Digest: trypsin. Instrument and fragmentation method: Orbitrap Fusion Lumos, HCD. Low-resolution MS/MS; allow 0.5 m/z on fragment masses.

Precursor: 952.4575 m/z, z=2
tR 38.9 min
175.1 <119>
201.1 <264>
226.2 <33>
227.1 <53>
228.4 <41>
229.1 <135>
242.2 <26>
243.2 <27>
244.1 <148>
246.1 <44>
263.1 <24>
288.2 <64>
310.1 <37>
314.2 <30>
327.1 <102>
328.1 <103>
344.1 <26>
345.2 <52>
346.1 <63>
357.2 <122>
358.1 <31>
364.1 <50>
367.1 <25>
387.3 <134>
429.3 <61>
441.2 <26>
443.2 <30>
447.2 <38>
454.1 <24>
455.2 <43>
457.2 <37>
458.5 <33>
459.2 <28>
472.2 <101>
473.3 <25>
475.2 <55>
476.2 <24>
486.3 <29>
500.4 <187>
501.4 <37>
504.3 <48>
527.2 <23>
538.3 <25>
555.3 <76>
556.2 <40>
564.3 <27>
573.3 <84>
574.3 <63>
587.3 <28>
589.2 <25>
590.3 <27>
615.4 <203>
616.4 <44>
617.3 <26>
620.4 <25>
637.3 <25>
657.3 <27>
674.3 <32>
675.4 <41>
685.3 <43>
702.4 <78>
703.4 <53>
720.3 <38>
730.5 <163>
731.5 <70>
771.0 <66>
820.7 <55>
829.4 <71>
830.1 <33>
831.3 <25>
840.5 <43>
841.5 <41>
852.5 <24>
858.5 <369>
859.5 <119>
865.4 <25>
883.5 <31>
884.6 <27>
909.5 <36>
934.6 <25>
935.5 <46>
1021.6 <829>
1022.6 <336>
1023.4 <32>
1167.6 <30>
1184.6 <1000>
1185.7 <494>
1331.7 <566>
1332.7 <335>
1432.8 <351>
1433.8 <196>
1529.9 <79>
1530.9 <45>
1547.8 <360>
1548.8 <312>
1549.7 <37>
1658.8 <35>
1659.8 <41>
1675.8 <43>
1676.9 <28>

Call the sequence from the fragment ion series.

Neutral precursor mass: 1902.900 Da, from m/z 952.4575 at charge 2+.

In the y series, reading runs from the C-terminus and begins at water plus a proton (19.018):
y1 175.1: +156.1 = R
y2 288.2: +113.1 = L/I
y3 387.3: +99.1 = V
y4 500.4: +113.1 = L/I
y5 615.4: +115.0 = D
y6 730.5: +115.1 = D
y7 858.5: +128.0 = K/Q
y8 1021.6: +163.1 = Y
y9 1184.6: +163.0 = Y
y10 1331.7: +147.1 = F
y11 1432.8: +101.1 = T
y12 1547.8: +115.0 = D
y13 1675.8: +128.0 = K/Q
Mass difference, last y ion to MH+: 228.1 = a gap that may be D + L/I, or E + V, or M + P, or N + N (this step gives no order)

b series from the N-terminal end, starting value H+ (1.007):
b2 229.1: +228.1 = a gap that may be D + L/I, or E + V, or M + P, or N + N (this step gives no order)
b3 357.2: +128.1 = K/Q
b4 472.2: +115.0 = D
b5 573.3: +101.1 = T
b6 720.3: +147.0 = F
b7 883.5: +163.2 = Y

What the steps support is <228.1>(K/Q)DTFYY(K/Q)DDLVLR; they leave the rest open. Mass does not tell L from I, so L stands for either.

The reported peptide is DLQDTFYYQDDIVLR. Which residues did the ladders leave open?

DL accounts for the 228.1 gap (calc. 228.111).
Peptide mass: 1902.900 Da (calculated).

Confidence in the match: firm, 99%
Fragment annotation: 175.1: y1 +R; 288.2: y2 +L; 387.3: y3 +V; 500.4: y4 +I; 615.4: y5 +D; 730.5: y6 +D; 858.5: y7 +Q; 1021.6: y8 +Y; 1184.6: y9 +Y; 1331.7: y10 +F; 1432.8: y11 +T; 1547.8: y12 +D; 1675.8: y13 +Q; 229.1: b2 +DL; 357.2: b3 +Q; 472.2: b4 +D; 573.3: b5 +T; 720.3: b6 +F; 883.5: b7 +Y; 840.5: y7-18; 1167.6: y9-17; 1658.8: y13-17; 454.1: b4-18; 455.2: b4-17; 555.3: b5-18; 702.4: b6-18; 865.4: b7-18; 201.1: a2; 358.1: b3 M+1; 473.3: b4 M+1; 501.4: y4 M+1; 616.4: y5 M+1; 731.5: y6 M+1; 859.5: y7 M+1; 1022.6: y8 M+1; 1185.7: y9 M+1; 1332.7: y10 M+1; 1433.8: y11 M+1; 1548.8: y12 M+1; 1659.8: y13-17 M+1; 1676.9: y13 M+1